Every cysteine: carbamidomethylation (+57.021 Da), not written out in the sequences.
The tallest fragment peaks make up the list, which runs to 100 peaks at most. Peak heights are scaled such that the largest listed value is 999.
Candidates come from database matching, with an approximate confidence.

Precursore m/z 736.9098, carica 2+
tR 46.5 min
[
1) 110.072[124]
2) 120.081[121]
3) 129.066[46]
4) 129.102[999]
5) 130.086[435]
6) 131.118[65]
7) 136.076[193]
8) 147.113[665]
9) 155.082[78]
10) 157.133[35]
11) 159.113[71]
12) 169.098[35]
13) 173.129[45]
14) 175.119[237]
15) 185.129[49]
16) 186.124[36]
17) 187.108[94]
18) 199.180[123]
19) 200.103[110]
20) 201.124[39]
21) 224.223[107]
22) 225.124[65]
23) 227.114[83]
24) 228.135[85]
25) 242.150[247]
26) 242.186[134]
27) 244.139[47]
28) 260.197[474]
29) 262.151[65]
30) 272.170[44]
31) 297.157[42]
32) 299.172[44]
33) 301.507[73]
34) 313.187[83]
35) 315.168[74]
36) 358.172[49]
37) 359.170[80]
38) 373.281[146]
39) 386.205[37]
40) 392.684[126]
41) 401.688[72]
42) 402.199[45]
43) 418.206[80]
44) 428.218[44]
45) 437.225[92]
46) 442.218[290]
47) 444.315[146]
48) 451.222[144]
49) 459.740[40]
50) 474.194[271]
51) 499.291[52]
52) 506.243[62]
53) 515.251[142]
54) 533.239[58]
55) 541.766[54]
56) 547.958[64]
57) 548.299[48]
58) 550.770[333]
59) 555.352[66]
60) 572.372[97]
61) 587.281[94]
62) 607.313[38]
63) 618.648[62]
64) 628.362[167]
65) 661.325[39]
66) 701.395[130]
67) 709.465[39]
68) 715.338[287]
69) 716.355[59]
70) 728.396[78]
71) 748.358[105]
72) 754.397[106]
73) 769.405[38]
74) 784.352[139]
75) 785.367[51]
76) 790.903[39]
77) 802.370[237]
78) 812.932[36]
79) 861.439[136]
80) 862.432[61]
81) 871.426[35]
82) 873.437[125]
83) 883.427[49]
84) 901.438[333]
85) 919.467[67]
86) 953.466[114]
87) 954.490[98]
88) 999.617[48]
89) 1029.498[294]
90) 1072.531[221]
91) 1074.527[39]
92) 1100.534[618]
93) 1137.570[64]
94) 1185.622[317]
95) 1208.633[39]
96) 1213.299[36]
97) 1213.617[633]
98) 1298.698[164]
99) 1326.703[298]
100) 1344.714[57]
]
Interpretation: SRDDLQSVQALLK
Match confidence: 99%
Alternatives: none in contention
Formula: C62H109N19O22 | Theoretical neutral mass: 1471.7995 Da | Share of listed intensity explained: 73% | Bond coverage: 11 of 12 | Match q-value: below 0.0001 | Measured neutral mass: 1471.805 Da
Fragment assignments: y1-H2O+ = 129.102, y1-NH3+ = 130.086, y1+ = 147.113, internal-AL-CO = 157.133, internal-SV-CO = 159.113, internal-SV-H2O = 169.098, internal-AL = 185.129, internal-SV = 187.108, internal-QA = 200.103, b2-NH3+ = 227.114, internal-VQ = 228.135, internal-LQ = 242.150, y2-H2O+ = 242.186, b2+ = 244.139, y2+ = 260.197, internal-QSV-H2O = 297.157, internal-VQA = 299.172, internal-QAL = 313.187, internal-QSV = 315.168, b6++ = 358.172, b3+ = 359.170, y3+ = 373.281, internal-SVQA = 386.205, b7-H2O++ = 392.684, b7++ = 401.688, b8-H2O++ = 442.218, y4+ = 444.315, b8++ = 451.222, b4+ = 474.194, b9-H2O++ = 506.243, b9++ = 515.251, b10-H2O++ = 541.766, b10++ = 550.770, y5-NH3+ = 555.352, y5+ = 572.372, b5+ = 587.281, b11++ = 607.313, b6+ = 715.338, prec-NH3++ = 728.396, b7-H2O+ = 784.352, b7+ = 802.370, a8+ = 873.437, b8-H2O+ = 883.427, b8+ = 901.438, y9+ = 999.617, b9+ = 1029.498, a10+ = 1072.531, b10+ = 1100.534, a11+ = 1185.622, b11+ = 1213.617, a12+ = 1298.698, b12+ = 1326.703

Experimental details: The sample was sourced from Streptomyces peucetius subsp. caesius. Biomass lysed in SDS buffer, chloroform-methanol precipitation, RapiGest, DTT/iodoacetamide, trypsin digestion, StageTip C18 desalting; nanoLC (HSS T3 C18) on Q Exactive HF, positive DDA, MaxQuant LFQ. Protease used: trypsin. Spectra from Q Exactive HF, fragmentation method HCD.